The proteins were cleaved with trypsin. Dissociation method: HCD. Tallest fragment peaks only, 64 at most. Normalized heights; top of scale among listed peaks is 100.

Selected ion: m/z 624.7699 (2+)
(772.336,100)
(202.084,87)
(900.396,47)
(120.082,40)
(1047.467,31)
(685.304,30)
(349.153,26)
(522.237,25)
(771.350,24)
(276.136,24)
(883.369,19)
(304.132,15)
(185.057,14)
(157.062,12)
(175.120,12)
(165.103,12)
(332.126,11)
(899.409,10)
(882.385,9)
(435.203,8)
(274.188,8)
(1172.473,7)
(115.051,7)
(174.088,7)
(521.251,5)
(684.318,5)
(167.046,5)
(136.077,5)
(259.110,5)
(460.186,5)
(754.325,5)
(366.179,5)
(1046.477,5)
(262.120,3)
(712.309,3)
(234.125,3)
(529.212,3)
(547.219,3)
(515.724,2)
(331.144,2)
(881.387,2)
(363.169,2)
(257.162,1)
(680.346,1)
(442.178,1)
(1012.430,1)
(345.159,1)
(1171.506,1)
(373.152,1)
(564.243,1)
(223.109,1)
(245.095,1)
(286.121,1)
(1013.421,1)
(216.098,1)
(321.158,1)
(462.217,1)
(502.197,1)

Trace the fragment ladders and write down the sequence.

From precursor m/z 624.7699 and charge 2+, the neutral mass comes to 1247.525 Da.

y ladder (C-terminus first), start = water + proton (19.018):
y1 175.120: +156.102 = R
y2 274.188: +99.068 = V
y4 521.251: +247.063 = a gap, perhaps C(+57.02) + S
y5 684.318: +163.067 = Y
y6 771.350: +87.032 = S
y7 900.396: +129.046 = possibly E
y8 1047.467: +147.071 = F
Subtracting the last y ion from MH+: 201.07 = a gap, perhaps N + S

The b ladder begins at 1.007 (a proton) and is read from the N-terminus:
b2 202.084: +201.077 = a gap, perhaps N + S
b3 349.153: +147.069 = F

These steps get as far as <201.077>F<129.046>SY<247.063>VR, leaving the gaps open.

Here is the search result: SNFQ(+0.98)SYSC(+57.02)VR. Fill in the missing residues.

SN weighs 201.075, for the gap of 201.077.
Q(+0.98) weighs 129.043, for the gap of 129.046.
SC(+57.02) weighs 247.063, for the gap of 247.063.
The whole peptide comes to 1247.524 Da, against 1247.525 measured.

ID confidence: firm, 99%
Marked peaks: 120.082 imm. F, 136.077 imm. Y, 174.088 a2, 175.120 y1, 185.057 b2-NH3, 202.084 b2, 234.125 internal-NF-CO, 257.162 y2-NH3, 262.120 internal-NF, 274.188 y2, 321.158 a3, 331.144 b3-H2O, 332.126 b3-NH3, 349.153 b3, 460.186 b4-H2O, 515.724 y8-NH3++, 521.251 y4, 547.219 b5-H2O, 684.318 y5, 754.325 y6-NH3, 771.350 y6, 882.385 y7-H2O, 883.369 y7-NH3, 900.396 y7, 1047.467 y8